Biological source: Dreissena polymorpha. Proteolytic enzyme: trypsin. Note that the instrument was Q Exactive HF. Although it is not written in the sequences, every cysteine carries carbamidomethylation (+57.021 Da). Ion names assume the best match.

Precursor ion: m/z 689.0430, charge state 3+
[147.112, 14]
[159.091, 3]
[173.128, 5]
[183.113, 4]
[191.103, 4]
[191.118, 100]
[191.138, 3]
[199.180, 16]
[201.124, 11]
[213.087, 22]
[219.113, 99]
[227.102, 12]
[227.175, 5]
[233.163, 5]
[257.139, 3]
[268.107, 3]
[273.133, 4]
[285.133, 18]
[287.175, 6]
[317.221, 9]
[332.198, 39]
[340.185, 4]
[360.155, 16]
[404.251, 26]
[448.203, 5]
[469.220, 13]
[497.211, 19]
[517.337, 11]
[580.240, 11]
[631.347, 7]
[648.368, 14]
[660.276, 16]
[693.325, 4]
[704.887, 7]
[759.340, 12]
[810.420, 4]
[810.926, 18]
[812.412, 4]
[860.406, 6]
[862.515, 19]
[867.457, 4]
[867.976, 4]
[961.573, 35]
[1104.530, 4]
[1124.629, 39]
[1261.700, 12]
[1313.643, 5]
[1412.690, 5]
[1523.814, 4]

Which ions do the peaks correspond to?
| m/z | ion |
|---|---|
| 147.11 | y1 +K |
| 317.22 | y3 +GI |
| 404.25 | y4 +S |
| 517.34 | y5 +L |
| 648.37 | y6 +M |
| 862.52 | y8 +TI |
| 961.57 | y9 +V |
| 1124.63 | y10 +Y |
| 1261.70 | y11 +H |
| 631.35 | y11++ |
| 704.89 | y12++ +F |
| 1523.81 | y13 +D |
| 810.93 | y14++ +P |
| 867.46 | y15++ +L |
| 219.11 | b2 +AF |
| 332.20 | b3 +L |
| 1104.53 | b9 |
| 191.12 | a2 |
| 173.13 | internal VT-CO |
| 183.11 | internal VT-H2O |
| 199.18 | internal LL-CO |
| 201.12 | internal VT |
| 213.09 | internal PD |
| 227.18 | internal LL |
| 257.14 | internal FH-CO |
| 285.13 | internal FH |
| 360.16 | internal PDF |
| 497.21 | internal PDFH |
| 660.28 | internal PDFHY |

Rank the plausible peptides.
AFLLPDFHYVTIMLSGIK
Confidence: very strong

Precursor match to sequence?
-2.2 ppm, based on a calculated m/z of 689.0445.

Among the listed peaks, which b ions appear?
b2, b3 and b9.

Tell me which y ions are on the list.
y1, y3, y4, y5, y6, y8, y9, y10, y11, y12, y13, y14 and y15.

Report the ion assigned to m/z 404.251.
The ion y4 gives the peak at m/z 404.251; it corresponds to the last 4 residues (SGIK), charge 1+.